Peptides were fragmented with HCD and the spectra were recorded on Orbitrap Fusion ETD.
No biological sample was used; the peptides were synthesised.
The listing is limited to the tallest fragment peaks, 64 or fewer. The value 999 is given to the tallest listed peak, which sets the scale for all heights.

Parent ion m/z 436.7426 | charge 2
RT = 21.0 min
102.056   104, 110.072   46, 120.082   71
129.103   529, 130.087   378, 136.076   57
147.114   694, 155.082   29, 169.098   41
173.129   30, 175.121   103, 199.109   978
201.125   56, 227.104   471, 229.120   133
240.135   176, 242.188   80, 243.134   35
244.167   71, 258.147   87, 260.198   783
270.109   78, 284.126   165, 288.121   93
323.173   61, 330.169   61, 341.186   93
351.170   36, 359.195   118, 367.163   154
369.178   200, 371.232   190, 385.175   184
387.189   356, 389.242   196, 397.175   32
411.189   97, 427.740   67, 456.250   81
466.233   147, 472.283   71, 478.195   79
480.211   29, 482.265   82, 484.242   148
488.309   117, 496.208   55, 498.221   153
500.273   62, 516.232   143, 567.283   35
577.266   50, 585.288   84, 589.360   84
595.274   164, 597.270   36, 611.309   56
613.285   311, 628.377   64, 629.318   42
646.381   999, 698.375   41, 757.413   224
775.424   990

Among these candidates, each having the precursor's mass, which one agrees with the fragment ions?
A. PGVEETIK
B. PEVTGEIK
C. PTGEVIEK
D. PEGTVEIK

(D)
Matched b and y ion counts: 5 for A, 8 for B, 7 for C and 12 for D.

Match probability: 99%
Annotation: 147.114 y(1)+; 260.198 y(2)+; 389.242 y(3)+; 488.309 y(4)+; 589.360 y(5)+; 646.381 y(6)+; 775.424 y(7)+; 227.104 b(2)+; 284.126 b(3)+; 385.175 b(4)+; 484.242 b(5)+; 613.285 b(6)+; 129.103 y(1)-H2O+; 130.087 y(1)-NH3+; 242.188 y(2)-H2O+; 371.232 y(3)-H2O+; 628.377 y(6)-H2O+; 757.413 y(7)-H2O+; 367.163 b(4)-H2O+; 466.233 b(5)-H2O+; 595.274 b(6)-H2O+; 199.109 a(2)+; 456.250 a(5)+; 585.288 a(6)+; 427.740 precursor-H2O++; 173.129 TV-CO internal; 201.125 TV internal; 229.120 VE internal; 240.135 GTV-H2O internal; 243.134 EI internal; 258.147 GTV internal; 270.109 EGT-H2O internal; 288.121 EGT internal; 330.169 TVE internal; 387.189 EGTV internal; 102.056 immonium E